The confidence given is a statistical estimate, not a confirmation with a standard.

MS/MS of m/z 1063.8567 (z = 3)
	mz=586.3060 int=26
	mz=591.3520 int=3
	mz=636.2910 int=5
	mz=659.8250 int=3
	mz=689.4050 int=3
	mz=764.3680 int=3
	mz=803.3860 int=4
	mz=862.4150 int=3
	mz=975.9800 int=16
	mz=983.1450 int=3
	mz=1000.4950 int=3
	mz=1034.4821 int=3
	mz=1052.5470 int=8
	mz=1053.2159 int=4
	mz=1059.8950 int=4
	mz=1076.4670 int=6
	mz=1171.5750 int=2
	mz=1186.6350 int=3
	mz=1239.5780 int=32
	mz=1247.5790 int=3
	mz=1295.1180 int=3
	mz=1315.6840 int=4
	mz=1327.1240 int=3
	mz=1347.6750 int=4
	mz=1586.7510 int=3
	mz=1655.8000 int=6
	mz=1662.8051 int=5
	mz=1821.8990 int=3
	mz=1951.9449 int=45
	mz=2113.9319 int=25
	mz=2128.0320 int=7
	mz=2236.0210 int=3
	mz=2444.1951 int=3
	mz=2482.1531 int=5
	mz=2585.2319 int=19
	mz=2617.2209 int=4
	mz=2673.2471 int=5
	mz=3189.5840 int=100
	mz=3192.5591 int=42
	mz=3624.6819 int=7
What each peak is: 862.4150 is y7 | 1034.4821 is y9 | 1315.6840 is y12 | 764.3680 is y14^2 | 1655.8000 is y16 | 975.9800 is y19^2 | 1171.5750 is y22^2 | 1239.5780 is b10 | 803.3860 is b14^2 | 1662.8051 is b15 | 659.8250 is b11-18^2
Candidates:
1. KSDLFQEDLYPPTAGPDPALTAEEW(ox)LGGR [35%]
Precursor neutral mass: 3188.548 Da

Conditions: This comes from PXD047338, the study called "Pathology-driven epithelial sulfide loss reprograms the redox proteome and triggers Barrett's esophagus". Species: Homo sapiens. Recorded for this sample: material: esophageal biopsy. The protein sample was treated with trypsin for digestion. What were the spectra measured on? timsTOF Pro 2.